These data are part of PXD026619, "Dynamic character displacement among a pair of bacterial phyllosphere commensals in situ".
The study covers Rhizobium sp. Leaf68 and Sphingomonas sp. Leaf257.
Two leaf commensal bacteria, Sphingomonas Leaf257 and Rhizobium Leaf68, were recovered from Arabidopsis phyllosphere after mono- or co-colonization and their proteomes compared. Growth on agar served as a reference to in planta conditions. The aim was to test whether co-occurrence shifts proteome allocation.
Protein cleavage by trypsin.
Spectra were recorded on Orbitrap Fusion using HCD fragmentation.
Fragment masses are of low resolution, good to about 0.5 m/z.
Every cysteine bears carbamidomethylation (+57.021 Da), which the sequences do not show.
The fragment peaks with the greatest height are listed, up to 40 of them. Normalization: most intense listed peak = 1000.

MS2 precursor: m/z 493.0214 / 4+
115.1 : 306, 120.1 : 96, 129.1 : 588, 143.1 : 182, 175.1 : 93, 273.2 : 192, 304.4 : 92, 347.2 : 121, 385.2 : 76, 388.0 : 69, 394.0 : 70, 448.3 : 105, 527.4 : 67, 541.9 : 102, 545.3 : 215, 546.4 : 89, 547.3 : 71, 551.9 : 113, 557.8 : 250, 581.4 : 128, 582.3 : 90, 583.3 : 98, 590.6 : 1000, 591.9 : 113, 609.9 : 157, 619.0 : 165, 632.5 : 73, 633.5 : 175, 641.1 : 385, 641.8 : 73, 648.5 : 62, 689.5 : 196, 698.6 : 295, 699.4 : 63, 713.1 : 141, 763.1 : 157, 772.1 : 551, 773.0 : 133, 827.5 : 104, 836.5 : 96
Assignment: AAGVKFDTPVRPGQPTTAR (99%)
Chemical formula: C86H141N27O26; Explained intensity: 72%; Bond coverage: 12 of 18; Observed mass: 1968.056 Da; Residues whose order the peaks leave open: G3-V4, P9-R11, P12-Q14, T17-A18
Matched peaks: y11++ 590.6; y14++ 772.1; y12++ 641.1; a2 115.1; y13++ 698.6; y15+++ 557.8; y5 545.3; b7 or y13-H2O++ 689.5; y5++ 273.2; b2 143.1; y18+++ 633.5; y17+++ 609.9; y14-H2O++ 763.1; b14++ 713.1; y11-H2O++ 581.4; y3 347.2; y4 448.3; y8 827.5; y10++ or b16+++ 541.9; immonium F 120.1; y1 175.1; y5 iso1 546.4; y11+++ 394.0; y5-H2O 527.4